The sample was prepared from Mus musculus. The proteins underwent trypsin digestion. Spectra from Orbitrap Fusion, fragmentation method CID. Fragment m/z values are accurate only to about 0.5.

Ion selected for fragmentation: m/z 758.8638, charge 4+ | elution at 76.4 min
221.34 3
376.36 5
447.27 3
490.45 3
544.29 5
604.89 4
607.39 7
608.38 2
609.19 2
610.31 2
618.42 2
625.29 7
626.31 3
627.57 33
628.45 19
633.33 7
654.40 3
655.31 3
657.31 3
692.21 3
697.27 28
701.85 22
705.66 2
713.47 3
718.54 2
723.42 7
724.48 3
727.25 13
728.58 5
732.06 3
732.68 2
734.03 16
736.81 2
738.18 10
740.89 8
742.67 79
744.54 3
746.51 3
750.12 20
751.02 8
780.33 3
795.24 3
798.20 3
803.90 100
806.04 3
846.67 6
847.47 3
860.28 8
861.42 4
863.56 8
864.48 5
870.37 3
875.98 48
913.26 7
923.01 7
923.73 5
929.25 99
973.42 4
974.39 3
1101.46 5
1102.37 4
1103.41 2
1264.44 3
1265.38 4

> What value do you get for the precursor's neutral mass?
First m/z − 1.00728, then × 4: 3031.426 Da.

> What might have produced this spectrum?
#1 TFC[Carbamidomethyl]SEPEK[TMT6plex]VDK[TMT6plex]DNEDFQESNR, probability 99%

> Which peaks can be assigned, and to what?
376.36 y3; 633.33 y5; 780.33 y6; 627.57 y10++; 806.04 y11++; 863.56 y12++; 803.90 y16+++; 929.25 y19+++; 625.29 b5; 626.31 b5 13C

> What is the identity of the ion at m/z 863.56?
The annotation at m/z 863.56 is y12++, which stands for the last 12 residues (DKDNEDFQESNR), charge 2+.

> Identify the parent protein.
Ceruloplasmin (Cp, Q61147), residues 237 to 257.

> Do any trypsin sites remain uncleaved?
2 altogether: after K8 and K11.